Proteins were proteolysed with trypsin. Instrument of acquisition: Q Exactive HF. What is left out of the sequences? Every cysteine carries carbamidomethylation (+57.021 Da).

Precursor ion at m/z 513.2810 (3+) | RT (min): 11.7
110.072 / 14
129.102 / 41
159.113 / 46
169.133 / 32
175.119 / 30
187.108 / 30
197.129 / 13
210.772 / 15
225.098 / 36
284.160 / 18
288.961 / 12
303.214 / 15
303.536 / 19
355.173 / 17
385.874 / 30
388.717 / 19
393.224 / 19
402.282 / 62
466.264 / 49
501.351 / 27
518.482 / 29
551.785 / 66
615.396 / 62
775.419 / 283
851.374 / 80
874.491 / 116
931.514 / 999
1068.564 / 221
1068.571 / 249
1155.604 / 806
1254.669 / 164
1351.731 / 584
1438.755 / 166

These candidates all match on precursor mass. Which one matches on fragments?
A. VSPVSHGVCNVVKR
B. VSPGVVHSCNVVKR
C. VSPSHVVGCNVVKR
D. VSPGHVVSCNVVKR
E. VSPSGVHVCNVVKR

Answer: A, VSPVSHGVCNVVKR.

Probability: 99%
Matched peaks: 110.072 H immonium, 159.113 a2, 169.133 PV-CO internal, 175.119 y1, 187.108 b2, 197.129 PV internal, 225.098 SH internal, 284.160 b3, 303.214 y2, 402.282 y3, 466.264 y8²⁺, 501.351 y4, 615.396 y5, 775.419 y6, 874.491 y7, 931.514 y8, 1068.571 y9, 1155.604 y10, 1254.669 y11, 1351.731 y12, 1438.755 y13